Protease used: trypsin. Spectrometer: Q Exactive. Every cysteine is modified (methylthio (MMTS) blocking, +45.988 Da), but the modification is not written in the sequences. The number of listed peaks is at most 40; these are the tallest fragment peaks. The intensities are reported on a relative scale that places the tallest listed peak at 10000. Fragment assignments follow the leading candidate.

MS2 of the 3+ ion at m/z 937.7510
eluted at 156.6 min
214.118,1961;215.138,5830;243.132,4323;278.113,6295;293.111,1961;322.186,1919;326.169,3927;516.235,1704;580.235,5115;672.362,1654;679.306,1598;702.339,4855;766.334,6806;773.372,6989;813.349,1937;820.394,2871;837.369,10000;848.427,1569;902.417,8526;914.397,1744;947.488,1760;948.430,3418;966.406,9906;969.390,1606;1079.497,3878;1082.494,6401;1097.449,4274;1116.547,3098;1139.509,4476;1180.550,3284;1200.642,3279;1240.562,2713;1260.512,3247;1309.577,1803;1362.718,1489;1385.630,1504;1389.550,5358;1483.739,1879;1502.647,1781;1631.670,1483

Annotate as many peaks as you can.
580.235 y4+
679.306 y5+ +V
766.334 y6+ +S
837.369 y7+ +A
966.406 y8+ +E
1079.497 y9+ +I
1180.550 y10+ +T
1309.577 y11+ +E
969.390 b8+
1097.449 b9+ +Q
1260.512 b10+ +Y
1389.550 b11+ +E
1502.647 b12+ +L
1631.670 b13+ +E
516.235 y4-CH4SO+
702.339 y6-CH4SO+
773.372 y7-CH4SO+
902.417 y8-CH4SO+
1116.547 y10-CH4SO+
914.397 b15-H2O++
215.138 internal TI
243.132 internal EL
293.111 internal YE

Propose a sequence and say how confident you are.
CPPDHPYIQYELETIEASVEEM(+15.99)R [high]

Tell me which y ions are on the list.
y4, y5, y6, y7, y8, y9, y10 and y11.